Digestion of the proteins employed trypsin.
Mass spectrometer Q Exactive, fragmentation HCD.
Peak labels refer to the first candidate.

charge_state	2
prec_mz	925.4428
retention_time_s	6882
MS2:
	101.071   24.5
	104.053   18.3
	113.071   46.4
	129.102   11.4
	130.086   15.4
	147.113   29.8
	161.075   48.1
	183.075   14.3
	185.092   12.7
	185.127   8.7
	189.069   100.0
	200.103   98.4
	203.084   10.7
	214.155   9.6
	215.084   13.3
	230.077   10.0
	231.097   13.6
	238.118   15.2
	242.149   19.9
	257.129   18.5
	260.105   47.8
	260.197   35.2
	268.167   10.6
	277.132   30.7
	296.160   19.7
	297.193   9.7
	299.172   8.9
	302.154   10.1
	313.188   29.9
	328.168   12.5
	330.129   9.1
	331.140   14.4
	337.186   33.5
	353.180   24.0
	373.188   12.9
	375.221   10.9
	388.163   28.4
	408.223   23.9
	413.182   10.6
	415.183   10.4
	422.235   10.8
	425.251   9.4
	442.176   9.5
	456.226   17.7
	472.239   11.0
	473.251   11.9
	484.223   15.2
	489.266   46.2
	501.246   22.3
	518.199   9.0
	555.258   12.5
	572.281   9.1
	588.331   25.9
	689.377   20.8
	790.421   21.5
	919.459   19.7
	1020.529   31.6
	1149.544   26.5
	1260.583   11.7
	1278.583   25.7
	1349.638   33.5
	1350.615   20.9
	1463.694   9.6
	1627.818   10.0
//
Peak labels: y1 +K 147.113, y2 +I 260.197, y3 +D 375.221, y4 +N 489.266, y5 +V 588.331, y6 +T 689.377, y7 +T 790.421, y8 +E 919.459, y9 +T 1020.529, y10 +E 1149.544, y11 +E 1278.583, y12 +A 1349.638, b2 +GM 189.069, b3 +A 260.105, b4 +Q 388.163, b5 +L 501.246, b6 +A 572.281, y1-H2O 129.102, y1-NH3 130.086, y4-NH3 472.239, y11-H2O 1260.583, b5-NH3 484.223, b6-NH3 555.258, a2 161.075, a5 473.251, internal-LA 185.127, internal-AQ 200.103, internal-MA 203.084, internal-QL-CO 214.155, internal-ND 230.077, internal-ET 231.097, internal-QL 242.149, internal-AQL 313.188, internal-AEE 330.129, internal-MAQ 331.140, Imm-Q 101.071, Imm-M 104.053
Match: GMAQLAEETETTVNDIK
Confidence: 99%
Modified residues: none
Theoretical neutral mass: 1848.8775 Da
Error: -3.5 ppm
Cleavages seen: 15 of 16